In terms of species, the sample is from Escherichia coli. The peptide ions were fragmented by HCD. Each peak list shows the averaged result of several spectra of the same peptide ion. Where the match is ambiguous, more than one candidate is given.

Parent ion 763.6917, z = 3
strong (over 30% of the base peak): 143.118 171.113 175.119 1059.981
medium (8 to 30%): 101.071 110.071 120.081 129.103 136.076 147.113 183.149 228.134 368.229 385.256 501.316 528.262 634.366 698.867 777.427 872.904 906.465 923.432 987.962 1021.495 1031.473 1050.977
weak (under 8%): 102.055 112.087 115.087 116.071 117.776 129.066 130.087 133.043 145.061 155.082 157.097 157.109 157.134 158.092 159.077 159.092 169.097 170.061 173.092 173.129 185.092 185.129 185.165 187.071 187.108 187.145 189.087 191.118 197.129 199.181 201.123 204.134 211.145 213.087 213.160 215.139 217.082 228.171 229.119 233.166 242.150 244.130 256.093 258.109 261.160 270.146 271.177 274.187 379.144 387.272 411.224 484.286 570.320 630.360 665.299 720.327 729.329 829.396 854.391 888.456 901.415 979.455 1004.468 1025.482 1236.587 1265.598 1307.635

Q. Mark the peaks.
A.
- y1, 175.119
- y2, 274.187
- y3, 387.272
- y4, 501.316
- y5, 630.360
- y6, 777.427
- y7, 906.465
- y8, 1021.495
- y10, 1236.587
- y11, 1307.635
- y17++, 987.962
- y18++, 1031.473
- y19++, 1059.981
- b2, 171.113
- b3, 228.134
- b9, 854.391
- y1-H2O, 157.109
- y1-NH3, 158.092
- y4-NH3, 484.286
- y7-H2O, 888.456
- y8-NH3, 1004.468
- y19-H2O++, 1050.977
- a2, 143.118
- internal VG-CO, 129.103
- internal GS, 145.061
- internal VG, 157.097
- internal AS, 159.077
- internal SL-CO, 173.129
- internal LV-CO, 185.165
- internal TS, 189.087
- internal SL, 201.123
- internal LV, 213.160
- internal LQ, 242.150
- internal VGS, 244.130
- Q immonium, 101.071
- E immonium, 102.055
- R-NH3 immonium, 112.087
- F immonium, 120.081

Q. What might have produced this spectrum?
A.
#1 AVGSETSSLQASQDEFENLVR plus a sodium ion in place of a proton (+21.982 Da), site not determined	0.99

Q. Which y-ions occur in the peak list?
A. y1, y2, y3, y4, y5, y6, y7, y8, y10, y11, y17, y18 and y19.

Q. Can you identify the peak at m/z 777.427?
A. m/z 777.427 is due to y6, that is, the last 6 residues (FENLVR), charge 1+.

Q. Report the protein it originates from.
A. Murein DD-endopeptidase MepS/Murein LD-carboxypeptidase (mepS, P0AFV4), residues 42 to 62.

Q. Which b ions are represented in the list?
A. b2, b3 and b9.